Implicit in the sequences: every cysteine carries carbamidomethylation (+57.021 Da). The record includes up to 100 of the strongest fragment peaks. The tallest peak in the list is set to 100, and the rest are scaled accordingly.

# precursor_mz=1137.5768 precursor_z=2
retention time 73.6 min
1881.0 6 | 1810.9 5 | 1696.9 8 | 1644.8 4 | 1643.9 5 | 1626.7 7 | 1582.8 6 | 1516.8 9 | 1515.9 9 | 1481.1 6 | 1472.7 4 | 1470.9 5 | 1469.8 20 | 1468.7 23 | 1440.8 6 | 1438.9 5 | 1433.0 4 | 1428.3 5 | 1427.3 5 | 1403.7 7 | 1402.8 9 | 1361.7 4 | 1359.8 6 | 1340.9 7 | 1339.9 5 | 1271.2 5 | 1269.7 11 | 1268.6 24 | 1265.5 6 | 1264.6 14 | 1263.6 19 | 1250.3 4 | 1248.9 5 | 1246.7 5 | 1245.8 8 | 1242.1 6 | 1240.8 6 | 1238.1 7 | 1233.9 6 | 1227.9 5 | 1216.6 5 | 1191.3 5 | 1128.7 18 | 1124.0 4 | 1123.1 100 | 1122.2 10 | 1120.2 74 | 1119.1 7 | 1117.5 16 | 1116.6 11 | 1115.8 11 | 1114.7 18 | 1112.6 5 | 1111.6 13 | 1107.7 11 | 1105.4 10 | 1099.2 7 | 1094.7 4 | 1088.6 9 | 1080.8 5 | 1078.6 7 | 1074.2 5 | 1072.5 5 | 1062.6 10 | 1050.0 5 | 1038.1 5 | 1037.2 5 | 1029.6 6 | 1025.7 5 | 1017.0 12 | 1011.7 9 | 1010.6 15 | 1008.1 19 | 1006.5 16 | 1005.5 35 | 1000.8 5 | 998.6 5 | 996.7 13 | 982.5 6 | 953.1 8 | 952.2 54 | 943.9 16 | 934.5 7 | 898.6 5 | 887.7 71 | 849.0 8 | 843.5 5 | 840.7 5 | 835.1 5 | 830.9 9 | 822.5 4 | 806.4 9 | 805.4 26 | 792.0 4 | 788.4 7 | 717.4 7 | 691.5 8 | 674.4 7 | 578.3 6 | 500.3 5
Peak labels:
  691.5 y6
  805.4 y7
  934.5 y8
  1005.5 y9
  1263.6 y11
  830.9 y14(2+)
  887.7 y15(2+)
  952.2 y16(2+)
  1017.0 y17(2+)
  500.3 b4
  1010.6 b8
  1268.6 b10
  1468.7 b12
  1582.8 b13
  1696.9 b14
  1881.0 b16
  674.4 y6-NH3
  788.4 y7-NH3
  1117.5 y10-NH3
  1643.9 y14-NH3
  982.5 a8
  1111.6 a9
  1440.8 a12
  806.4 y7 M+1
  1006.5 y9 M+1
  1011.7 b8 M+1
  1264.6 y11 M+1
  1269.7 b10 M+1
  1469.8 b12 M+1
  1644.8 y14-NH3 M+1
Call: LQEEIQLREEAENNLAAFR selected as M+1
Confidence: 90%
Modifications: none
Elemental formula: C97H157N29O34
Share of listed intensity explained: 42%
Species: Mus musculus
Order not fixed by the main ion series: L1-Q2, Q6-R8, L15-A16, A17-R19

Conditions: The sample material stems from Mus musculus. The proteins were cleaved with trypsin. The fragmentation method was CID, and the measurements were made on LTQ Orbitrap Elite. Fragment masses are of low resolution, good to about 0.5 m/z.